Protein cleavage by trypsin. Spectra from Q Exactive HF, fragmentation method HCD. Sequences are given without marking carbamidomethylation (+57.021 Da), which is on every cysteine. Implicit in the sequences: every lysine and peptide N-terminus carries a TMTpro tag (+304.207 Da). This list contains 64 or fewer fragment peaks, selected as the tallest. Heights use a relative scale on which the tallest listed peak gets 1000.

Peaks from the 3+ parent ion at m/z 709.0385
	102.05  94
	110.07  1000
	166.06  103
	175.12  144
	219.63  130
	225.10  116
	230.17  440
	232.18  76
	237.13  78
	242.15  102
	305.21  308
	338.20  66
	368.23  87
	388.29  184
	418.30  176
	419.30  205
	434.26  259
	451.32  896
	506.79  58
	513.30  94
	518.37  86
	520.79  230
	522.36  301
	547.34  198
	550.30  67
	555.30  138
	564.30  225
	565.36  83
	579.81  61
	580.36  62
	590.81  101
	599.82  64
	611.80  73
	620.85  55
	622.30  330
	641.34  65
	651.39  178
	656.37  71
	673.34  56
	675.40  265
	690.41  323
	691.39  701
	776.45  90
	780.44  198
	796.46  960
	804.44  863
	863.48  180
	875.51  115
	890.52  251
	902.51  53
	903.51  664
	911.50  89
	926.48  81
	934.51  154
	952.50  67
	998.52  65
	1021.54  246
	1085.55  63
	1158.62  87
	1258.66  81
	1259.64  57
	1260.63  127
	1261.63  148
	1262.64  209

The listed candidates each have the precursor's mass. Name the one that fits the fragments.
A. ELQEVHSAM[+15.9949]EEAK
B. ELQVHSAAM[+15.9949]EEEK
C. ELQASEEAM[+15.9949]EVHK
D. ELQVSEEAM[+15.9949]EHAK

It's A: ELQEVHSAM[+15.9949]EEAK. Ion types: b and y; matched: 15 for A, 5 for B, 4 for C and 5 for D.

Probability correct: 99%
Fragment matches: 451.32 = y1 | 522.36 = y2 | 651.39 = y3 | 780.44 = y4 | 1085.55 = y7 | 611.80 = y8²⁺ | 434.26 = b1 | 547.34 = b2 | 675.40 = b3 | 804.44 = b4 | 903.51 = b5 | 520.79 = b6²⁺ | 564.30 = b7²⁺ | 599.82 = b8²⁺ | 673.34 = b9²⁺ | 863.48 = y5-CH4SO | 934.51 = y6-CH4SO | 1021.54 = y7-CH4SO | 579.81 = y8-CH4SO²⁺ | 555.30 = b7-H2O²⁺ | 590.81 = b8-H2O²⁺ | 776.45 = a4 | 875.51 = a5 | 225.10 = int HS | 237.13 = int VH | 242.15 = int LQ | 102.05 = immonium E | 110.07 = immonium H | 305.21 = intact tag